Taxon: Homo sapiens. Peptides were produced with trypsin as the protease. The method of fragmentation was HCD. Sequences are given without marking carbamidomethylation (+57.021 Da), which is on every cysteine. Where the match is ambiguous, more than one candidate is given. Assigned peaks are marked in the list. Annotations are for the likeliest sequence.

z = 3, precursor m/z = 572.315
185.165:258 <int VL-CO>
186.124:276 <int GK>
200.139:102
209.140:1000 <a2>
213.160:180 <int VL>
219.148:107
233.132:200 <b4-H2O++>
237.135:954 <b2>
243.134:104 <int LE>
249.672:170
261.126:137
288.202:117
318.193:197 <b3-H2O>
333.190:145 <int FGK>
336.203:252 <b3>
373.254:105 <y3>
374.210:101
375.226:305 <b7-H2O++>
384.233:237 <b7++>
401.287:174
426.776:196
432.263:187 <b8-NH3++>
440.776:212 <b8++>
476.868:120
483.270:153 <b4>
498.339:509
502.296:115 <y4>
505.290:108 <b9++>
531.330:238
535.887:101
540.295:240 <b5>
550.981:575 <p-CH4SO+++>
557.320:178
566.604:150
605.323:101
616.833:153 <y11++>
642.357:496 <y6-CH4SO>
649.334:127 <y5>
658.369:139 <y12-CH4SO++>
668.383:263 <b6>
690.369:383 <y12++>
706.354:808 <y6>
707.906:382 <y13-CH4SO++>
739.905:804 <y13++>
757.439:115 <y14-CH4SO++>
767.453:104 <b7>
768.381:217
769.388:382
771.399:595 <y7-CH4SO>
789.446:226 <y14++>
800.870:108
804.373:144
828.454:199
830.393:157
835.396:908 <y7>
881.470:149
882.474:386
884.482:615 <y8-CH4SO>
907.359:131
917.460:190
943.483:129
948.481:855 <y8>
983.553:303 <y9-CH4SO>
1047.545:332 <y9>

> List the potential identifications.
HVVFGKVLEGM[Oxidation]EVVR (99%)

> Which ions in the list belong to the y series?
y3, y4, y5, y6, y7, y8, y9, y11, y12, y13 and y14.

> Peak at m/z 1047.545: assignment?
Peak at m/z 1047.545, assigned y9: the last 9 residues (VLEGMEVVR), charge 1+.

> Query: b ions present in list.
b2, b3, b4, b5, b6, b7, b8 and b9.

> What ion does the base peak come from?
The ion at m/z 209.140 is a2, corresponding to the first 2 residues (HV), charge 1+, minus CO.